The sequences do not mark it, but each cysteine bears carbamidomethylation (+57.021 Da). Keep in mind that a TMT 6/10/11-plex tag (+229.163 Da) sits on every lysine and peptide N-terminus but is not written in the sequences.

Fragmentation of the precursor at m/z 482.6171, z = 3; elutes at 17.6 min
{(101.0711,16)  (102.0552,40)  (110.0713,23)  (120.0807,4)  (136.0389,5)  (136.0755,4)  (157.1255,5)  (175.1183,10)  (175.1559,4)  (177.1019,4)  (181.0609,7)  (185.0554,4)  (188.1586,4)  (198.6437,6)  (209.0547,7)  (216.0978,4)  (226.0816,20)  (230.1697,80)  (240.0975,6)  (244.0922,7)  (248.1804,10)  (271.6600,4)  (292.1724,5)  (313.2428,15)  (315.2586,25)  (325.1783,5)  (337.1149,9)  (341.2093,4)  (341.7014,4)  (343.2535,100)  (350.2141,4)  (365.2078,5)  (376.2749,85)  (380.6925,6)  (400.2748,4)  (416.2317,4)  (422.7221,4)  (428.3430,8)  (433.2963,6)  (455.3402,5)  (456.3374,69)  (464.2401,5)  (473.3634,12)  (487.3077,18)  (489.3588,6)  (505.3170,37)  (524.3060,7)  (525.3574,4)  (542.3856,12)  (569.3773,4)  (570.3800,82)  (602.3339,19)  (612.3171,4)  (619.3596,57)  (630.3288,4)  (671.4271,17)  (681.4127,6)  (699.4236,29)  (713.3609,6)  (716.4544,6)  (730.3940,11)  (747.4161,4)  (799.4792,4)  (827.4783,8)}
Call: LLNEQNEK
Conf.: near certain, 99%
Lower-ranked matches: n/a
Modified residues: only the fixed ones; Molecular formula: C57[13C]8H110N14[15N]2O20; Intensity explained: 76%; Cleavages seen: 7 of 7; Source protein: Nucleoprotein TPR (TPR, A0A8V0ZIK0); Residues: 780-787; Taxon: Gallus gallus; Stretches of unproven order: none
Matched peaks: b1 (343.25), y1 (376.27), b3 (570.38), tag ion (230.17), b2 (456.34), y3 (619.36), E immonium (102.06), y2 (505.32), b4 (699.42), a1 (315.26), int NE-18 (226.08), y3-17 (602.33), y2-18 (487.31), a4 (671.43), Q immonium (101.07), a3 (542.39), y4-17 (730.39), b5 (827.48), a2 (428.34), int NE (244.09), b4-18 (681.41), y4-18^2+ (365.21), y4 (747.42), int NE-28 (216.10)

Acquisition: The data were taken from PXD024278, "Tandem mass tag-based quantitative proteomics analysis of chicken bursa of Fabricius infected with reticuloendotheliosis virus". Taxonomy: Gallus gallus. Bursa ground in liquid nitrogen, TCA/acetone precipitation, SDS lysis, trypsin digestion, TMT labelling and pooling, high-pH reversed-phase fractionation into 6 fractions; nanoLC (EASY-nLC 1000) Q Exactive Plus DDA. Sample details: strain: specific-pathogen-free chicken; material: bursa of Fabricius; fraction: 8. Digestion protease: trypsin. Tandem mass spectra were obtained on Q Exactive Plus by means of HCD fragmentation.